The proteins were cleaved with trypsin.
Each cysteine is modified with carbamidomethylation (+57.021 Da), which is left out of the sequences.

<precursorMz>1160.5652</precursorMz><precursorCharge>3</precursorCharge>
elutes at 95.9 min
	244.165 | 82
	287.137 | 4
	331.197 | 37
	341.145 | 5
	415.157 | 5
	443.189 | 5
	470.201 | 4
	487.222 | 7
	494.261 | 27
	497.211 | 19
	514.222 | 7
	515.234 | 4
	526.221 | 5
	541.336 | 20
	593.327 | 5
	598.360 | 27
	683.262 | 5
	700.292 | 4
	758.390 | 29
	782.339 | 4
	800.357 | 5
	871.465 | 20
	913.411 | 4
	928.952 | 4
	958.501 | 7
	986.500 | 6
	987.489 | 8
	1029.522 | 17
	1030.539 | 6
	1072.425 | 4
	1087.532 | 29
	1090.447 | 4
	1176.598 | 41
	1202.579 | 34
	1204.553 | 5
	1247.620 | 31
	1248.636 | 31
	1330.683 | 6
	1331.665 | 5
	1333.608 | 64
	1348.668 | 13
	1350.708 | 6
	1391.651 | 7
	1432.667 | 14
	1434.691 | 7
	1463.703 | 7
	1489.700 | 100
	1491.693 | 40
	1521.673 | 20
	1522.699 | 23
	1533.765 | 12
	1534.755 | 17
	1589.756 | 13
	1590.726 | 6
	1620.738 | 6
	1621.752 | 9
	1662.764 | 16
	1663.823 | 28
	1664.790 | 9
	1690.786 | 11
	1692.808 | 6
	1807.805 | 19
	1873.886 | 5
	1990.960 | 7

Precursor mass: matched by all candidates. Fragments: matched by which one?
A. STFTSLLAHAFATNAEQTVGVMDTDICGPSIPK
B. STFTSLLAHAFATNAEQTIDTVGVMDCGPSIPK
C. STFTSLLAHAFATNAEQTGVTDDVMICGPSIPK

Option: A; peptide: STFTSLLAHAFATNAEQTVGVMDTDICGPSIPK.

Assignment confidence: high
Interpreted peaks:
y2: 244.17
internal-ATN: 287.14
internal-NAEQ: 443.19
y5: 541.34
y6: 598.36
y7: 758.39
y8: 871.47
b9: 958.50
y9: 986.50
b19-NH3²⁺: 987.49
b10: 1029.52
y10: 1087.53
b11: 1176.60
y11: 1202.58
b12: 1247.62
b13-H2O: 1330.68
y12: 1333.61
b13: 1348.67
y13: 1432.67
y14: 1489.70
b15: 1533.77
b15 iso1: 1534.76
b18-H2O: 1873.89
b19: 1990.96
Further peaks fit a co-eluting peptide: NADNVDAVMEEFDYIVYPSK/2 at m/z 1160.03, with y3 331.20, b4 415.16, y4 494.26, b5 514.22, y5 593.33, b7 700.29